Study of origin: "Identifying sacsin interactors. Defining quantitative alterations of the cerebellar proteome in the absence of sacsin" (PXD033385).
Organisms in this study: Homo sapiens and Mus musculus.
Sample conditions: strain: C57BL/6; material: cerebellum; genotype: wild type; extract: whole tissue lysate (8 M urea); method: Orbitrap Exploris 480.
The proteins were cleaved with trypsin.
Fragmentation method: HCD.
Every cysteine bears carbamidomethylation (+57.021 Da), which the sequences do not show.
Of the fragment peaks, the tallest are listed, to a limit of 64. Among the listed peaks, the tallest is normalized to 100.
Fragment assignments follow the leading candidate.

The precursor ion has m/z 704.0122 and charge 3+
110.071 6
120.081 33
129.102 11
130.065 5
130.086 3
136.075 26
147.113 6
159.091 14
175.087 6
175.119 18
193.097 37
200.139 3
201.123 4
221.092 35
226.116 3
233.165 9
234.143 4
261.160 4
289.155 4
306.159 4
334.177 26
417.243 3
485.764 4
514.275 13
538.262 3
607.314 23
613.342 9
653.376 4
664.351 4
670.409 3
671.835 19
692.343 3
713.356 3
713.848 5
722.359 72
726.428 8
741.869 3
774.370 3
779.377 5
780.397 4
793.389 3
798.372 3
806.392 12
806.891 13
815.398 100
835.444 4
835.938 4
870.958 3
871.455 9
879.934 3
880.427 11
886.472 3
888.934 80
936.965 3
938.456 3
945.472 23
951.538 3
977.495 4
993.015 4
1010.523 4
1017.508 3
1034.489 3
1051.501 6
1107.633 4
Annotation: 175.119: y1, 417.243: y3, 485.764: y7(2+), 514.275: y8(2+), 607.314: y9(2+), 671.835: y10(2+), 722.359: y11(2+), 815.398: y12(2+), 888.934: y13(2+), 945.472: y14(2+), 221.092: b2, 334.177: b3, 653.376: y5-17, 1010.523: y8-17, 713.356: y11-18(2+), 713.848: y11-17(2+), 806.392: y12-18(2+), 806.891: y12-17(2+), 879.934: y13-18(2+), 880.427: y13-17(2+), 936.965: y14-17(2+), 193.097: a2, 233.165: LF-28 internal, 261.160: LF internal, 110.071: imm H, 120.081: imm F, 136.075: imm Y, 159.091: imm W
Best hit: GYLFWTEWGHYPRIER [0.99]
Formula: C102H136N26O24
Theoretical neutral mass: 2109.0221 Da
Error: -3.5 ppm
Share of listed intensity explained: 79%
Bonds covered: 10 of 15
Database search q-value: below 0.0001
Stretches of unproven order: G1-Y2, H10-R13, I14-E15